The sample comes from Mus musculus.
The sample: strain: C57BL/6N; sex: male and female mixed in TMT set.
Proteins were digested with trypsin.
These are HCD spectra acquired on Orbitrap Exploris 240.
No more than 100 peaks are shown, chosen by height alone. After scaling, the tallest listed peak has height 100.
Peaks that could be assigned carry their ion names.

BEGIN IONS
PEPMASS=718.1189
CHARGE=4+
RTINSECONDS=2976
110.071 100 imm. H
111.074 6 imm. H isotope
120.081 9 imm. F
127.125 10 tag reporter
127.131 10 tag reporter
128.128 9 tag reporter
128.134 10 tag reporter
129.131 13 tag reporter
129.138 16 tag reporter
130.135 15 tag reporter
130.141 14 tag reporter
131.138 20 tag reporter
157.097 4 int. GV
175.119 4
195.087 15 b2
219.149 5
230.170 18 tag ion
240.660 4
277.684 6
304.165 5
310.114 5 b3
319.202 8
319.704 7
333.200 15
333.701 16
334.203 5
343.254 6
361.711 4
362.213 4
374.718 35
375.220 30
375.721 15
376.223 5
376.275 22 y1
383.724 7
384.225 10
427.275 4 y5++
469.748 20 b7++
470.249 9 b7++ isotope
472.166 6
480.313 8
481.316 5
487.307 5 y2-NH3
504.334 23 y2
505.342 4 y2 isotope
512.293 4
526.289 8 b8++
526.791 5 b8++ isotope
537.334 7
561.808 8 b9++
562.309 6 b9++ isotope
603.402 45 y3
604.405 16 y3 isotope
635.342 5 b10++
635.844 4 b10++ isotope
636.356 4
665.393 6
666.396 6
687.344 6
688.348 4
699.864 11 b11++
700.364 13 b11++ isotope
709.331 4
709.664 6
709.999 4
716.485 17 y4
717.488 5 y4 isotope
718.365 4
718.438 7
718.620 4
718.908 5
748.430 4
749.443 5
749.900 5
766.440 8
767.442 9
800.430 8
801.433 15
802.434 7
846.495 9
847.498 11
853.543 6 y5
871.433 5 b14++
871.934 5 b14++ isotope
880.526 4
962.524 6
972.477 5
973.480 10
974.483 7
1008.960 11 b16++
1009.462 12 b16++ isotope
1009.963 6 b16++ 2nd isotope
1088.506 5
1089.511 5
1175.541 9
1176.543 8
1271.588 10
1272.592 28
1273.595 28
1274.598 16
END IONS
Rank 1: HGDGVK(+229.16)DIAFEVEDC(+57.02)DHIVQK(+229.16), 0.99
Molecular formula: C119[13C]8H199N31[15N]2O40S; Precursor error: -0.6 ppm; Bonds covered: 13 of 20; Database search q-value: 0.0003; From protein: 4-hydroxyphenylpyruvate dioxygenase (Hpd, P49429); Protein positions: 89-109; Species: Mus musculus; Precursor neutral mass: 2868.446 Da; Residues the ladder does not order: H1-G2, G4-D7, V12-D14, C15-D16